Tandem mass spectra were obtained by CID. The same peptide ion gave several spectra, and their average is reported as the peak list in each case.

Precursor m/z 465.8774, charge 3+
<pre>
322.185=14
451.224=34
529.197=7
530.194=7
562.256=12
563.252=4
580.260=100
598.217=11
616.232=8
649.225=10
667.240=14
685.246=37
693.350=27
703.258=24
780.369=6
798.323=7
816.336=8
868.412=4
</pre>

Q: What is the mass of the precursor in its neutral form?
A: The m/z less the proton mass (1.00728), all multiplied by 3, is 1394.610 Da.

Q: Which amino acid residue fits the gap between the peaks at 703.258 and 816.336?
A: Between the peaks lies a gap of 113.078, matching leucine or isoleucine (L/I), for which the residue mass is 113.084.

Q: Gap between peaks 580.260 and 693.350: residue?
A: The separation is 113.090, consistent with leucine or isoleucine (L/I) at residue mass 113.084.

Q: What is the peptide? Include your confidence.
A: EHN[Deamidated]FSSIEEFR [0.99]

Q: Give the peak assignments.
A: 322.19: y2; 451.22: y3; 580.26: y4; 693.35: y5; 780.37: y6; 529.20: b4; 616.23: b5; 703.26: b6; 816.34: b7; 562.26: y4-H2O; 563.25: y4-NH3; 598.22: b5-H2O; 685.25: b6-H2O; 798.32: b7-H2O